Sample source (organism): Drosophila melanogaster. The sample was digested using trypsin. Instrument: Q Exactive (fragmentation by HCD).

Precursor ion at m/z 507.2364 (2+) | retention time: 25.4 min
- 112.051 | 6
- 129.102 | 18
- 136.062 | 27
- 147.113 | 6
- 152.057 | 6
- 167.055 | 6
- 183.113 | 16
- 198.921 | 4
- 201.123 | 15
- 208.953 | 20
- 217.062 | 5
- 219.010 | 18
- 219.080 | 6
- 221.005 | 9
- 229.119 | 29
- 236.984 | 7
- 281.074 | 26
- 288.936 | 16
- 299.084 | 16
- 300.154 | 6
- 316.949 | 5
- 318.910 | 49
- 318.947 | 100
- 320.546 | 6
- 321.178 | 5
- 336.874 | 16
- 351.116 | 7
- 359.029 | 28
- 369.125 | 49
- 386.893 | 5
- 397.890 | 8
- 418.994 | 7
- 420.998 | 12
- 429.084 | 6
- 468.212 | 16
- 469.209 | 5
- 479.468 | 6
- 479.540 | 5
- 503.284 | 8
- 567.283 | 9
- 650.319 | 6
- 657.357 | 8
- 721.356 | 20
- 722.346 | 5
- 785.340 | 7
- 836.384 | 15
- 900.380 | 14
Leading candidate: LDAM(ox)VM(ox)SSK (99%)
Modified residues: oxidation on M4 and oxidation on M6; Molecular formula: C40H72N10O16S2; Calculated mass: 1012.4569 Da; Error: +1.3 ppm; Matched intensity: 25%; Bonds covered: 7 of 8; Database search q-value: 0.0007; Measured neutral mass: 1012.458 Da; Order not shown by the fragments: none
Assigned peaks: 129.10 y1-H2O | 147.11 y1 | 201.12 a2 | 229.12 b2 | 300.15 b3 | 321.18 y3 | 468.21 y4 | 503.28 y5-CH4SO | 567.28 y5 | 650.32 y6-CH4SO | 721.36 y7-CH4SO | 785.34 y7 | 836.38 y8-CH4SO | 900.38 y8